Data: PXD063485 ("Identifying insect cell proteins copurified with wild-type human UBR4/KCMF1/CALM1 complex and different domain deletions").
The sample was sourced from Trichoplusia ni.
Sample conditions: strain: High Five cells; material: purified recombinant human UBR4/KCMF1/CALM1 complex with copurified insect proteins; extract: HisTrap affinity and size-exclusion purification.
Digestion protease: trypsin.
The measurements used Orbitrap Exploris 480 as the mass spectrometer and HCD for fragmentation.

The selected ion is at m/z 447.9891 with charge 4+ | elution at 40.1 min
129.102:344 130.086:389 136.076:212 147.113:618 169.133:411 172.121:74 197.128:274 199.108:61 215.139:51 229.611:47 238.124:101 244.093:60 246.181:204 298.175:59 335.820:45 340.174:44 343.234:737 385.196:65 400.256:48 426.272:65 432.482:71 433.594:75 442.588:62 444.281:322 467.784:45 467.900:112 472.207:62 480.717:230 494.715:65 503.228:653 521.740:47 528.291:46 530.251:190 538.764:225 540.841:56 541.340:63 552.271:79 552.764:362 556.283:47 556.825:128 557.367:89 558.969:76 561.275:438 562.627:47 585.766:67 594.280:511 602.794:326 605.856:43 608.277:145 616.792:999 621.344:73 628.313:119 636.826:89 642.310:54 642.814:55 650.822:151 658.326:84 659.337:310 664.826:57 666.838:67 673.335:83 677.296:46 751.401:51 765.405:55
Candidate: (+57.02)-GNRYEGRDVQITPVK [likely, 75%]; alternatively none of these [unlikely, 25%]
Precursor neutral mass: 1787.927 Da
Marked peaks: 616.792: b10^2+, 343.234: y3, 503.228: b8^2+, 147.113: y1, 169.133: int(PV-28), 130.086: y1-17, 552.764: b9^2+, 129.102: y1-18, 444.281: y4, 197.128: int(PV), 136.076: immonium Y, 246.181: y2, 530.251: b4-18, 608.277: b10-17^2+, 556.825: y10^2+, 557.367: y5, 673.335: b11^2+, 558.969: y14^3+, 172.121: y3^2+, 621.344: y11^2+, 426.272: y4-18, 385.196: b3, 494.715: b8-17^2+, 199.108: int(TP), 298.175: int(TPV), 664.826: b11-17^2+, 215.139: int(IT), 677.296: b5, 335.820: b8^3+